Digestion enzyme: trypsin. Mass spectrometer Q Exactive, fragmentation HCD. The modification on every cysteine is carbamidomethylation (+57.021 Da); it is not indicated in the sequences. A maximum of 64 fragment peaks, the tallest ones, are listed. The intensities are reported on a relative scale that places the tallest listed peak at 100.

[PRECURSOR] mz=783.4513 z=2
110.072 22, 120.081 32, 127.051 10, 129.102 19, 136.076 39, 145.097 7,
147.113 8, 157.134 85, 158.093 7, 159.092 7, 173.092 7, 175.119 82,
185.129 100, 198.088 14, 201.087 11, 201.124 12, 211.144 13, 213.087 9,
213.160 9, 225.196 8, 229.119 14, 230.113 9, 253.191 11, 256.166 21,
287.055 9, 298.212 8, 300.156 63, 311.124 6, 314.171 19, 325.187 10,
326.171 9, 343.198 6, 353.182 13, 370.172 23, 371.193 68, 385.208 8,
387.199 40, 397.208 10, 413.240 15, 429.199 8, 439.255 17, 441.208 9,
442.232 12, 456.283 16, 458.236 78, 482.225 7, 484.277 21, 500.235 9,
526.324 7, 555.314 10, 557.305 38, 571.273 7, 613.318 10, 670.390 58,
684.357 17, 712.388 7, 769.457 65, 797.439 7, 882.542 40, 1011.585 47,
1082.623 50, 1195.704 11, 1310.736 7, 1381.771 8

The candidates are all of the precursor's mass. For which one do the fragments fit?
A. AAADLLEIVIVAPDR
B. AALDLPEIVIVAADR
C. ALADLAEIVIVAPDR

Select C (ALADLAEIVIVAPDR). Count of matched b and y ions: 12 for A, 7 for B and 19 for C.

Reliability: 99%
Identified fragments:
- 175.119: y1
- 387.199: y3
- 458.236: y4
- 557.305: y5
- 670.390: y6
- 769.457: y7
- 882.542: y8
- 1011.585: y9
- 1082.623: y10
- 1195.704: y11
- 1310.736: y12
- 1381.771: y13
- 185.129: b2
- 256.166: b3
- 371.193: b4
- 484.277: b5
- 555.314: b6
- 684.357: b7
- 797.439: b8
- 158.093: y1-NH3
- 370.172: y3-NH3
- 441.208: y4-NH3
- 353.182: b4-H2O
- 157.134: a2
- 343.198: a4
- 456.283: a5
- 173.092: int AE-CO
- 201.087: int AE
- 201.124: int DL-CO
- 213.087: int PD
- 213.160: int IV
- 229.119: int DL
- 300.156: int LAD
- 314.171: int LAE
- 413.240: int LADL
- 429.199: int DLAE